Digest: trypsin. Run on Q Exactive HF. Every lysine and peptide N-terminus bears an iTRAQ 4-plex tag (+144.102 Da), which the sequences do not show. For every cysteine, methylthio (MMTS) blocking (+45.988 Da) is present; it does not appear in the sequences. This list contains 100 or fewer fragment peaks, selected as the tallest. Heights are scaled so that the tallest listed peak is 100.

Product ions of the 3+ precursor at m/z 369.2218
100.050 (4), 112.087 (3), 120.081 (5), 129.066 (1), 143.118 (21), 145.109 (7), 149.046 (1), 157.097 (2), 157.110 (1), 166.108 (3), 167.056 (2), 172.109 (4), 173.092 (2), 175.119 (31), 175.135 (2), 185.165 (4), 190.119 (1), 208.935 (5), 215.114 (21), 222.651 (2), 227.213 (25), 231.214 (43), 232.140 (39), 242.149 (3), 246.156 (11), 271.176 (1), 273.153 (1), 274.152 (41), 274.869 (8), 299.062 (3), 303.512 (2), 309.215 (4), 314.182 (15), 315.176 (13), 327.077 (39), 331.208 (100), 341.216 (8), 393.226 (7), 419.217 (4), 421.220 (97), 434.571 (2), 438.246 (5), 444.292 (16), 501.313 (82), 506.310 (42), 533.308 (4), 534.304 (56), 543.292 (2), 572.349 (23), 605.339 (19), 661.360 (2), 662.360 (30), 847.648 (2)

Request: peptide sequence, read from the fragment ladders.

Neutral mass 1104.644 Da (precursor m/z 369.2218, 3+).

y-ion series, C-terminus onward, starting at 19.018 (water plus a proton):
y1 175.119: +156.101 = R
y2 232.140: +57.021 = G
y3 331.208: +99.068 = V
y4 444.292: +113.084 = L/I
y5 501.313: +57.021 = G
y6 572.349: +71.036 = A
End of the y ladder to MH+: 533.30 = an unread stretch

From the N-terminus, the b series, with one proton (1.007) as its origin:
b1 274.152: +273.145 = E with the terminal +144.10
b2 421.220: +147.068 = F
b3 534.304: +113.084 = L/I
b4 605.339: +71.035 = A
b5 662.360: +57.021 = G

It matches EFIAGIVGR, which is 1104.641 Da by calculation. The ladders do not distinguish L from I.

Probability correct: 0.99
Identified fragments: 112.087 (Imm-R-NH3), 120.081 (Imm-F), 129.066 (internal AG), 145.109 (intact tag), 157.097 (internal VG), 157.110 (y1-H2O), 166.108 (y3++), 175.119 (y1), 215.114 (y2-NH3), 222.651 (y4++), 232.140 (y2), 242.149 (internal IAG), 246.156 (a1), 274.152 (b1), 314.182 (y3-NH3), 331.208 (y3), 341.216 (internal AGIV), 393.226 (a2), 421.220 (b2), 444.292 (y4), 501.313 (y5), 506.310 (a3), 534.304 (b3), 572.349 (y6), 605.339 (b4), 662.360 (b5)